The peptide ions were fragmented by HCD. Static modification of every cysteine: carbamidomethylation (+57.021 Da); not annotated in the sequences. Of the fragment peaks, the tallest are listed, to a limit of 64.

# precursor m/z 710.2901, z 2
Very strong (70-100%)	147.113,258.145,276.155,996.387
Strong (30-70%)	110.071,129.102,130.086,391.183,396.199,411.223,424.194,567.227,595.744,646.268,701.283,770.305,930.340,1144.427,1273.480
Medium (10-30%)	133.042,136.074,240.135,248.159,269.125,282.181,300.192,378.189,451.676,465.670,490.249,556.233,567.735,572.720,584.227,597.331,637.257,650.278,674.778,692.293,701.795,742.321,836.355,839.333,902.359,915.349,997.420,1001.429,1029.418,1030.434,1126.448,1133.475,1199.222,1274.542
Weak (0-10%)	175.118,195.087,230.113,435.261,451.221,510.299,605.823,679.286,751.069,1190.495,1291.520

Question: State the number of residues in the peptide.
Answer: Residues: 12.

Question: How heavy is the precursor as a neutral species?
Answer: A neutral mass of 1418.566 Da follows from (m/z − 1.00728) × 2.

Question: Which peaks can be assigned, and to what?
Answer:
147.113 y1
276.155 y2
391.183 y3
490.249 y4
650.278 y5
836.355 y6
996.387 y7
567.227 y8 2+
1190.495 y9
595.744 y9 2+
1291.520 y10
646.268 y10 2+
674.778 y11 2+
230.113 b3
424.194 b5
584.227 b6
770.305 b7
930.340 b8
465.670 b8 2+
1029.418 b9
1144.427 b10
572.720 b10 2+
1273.480 b11
129.102 y1-H2O
130.086 y1-NH3
258.145 y2-H2O
637.257 y10-H2O 2+
269.125 b4-H2O
396.199 a5
556.233 a6
701.283 precursor-H2O 2+
195.087 GH internal
110.071 H immonium
133.042 C(cam) immonium

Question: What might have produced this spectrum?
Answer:
#1 AGTGHCWCVDEK (confidence 0.99)

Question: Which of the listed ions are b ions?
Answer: b3, b5, b6, b7, b8, b9, b10 and b11.

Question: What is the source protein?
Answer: Thyroglobulin (TG, P01266), residues 1044 to 1055.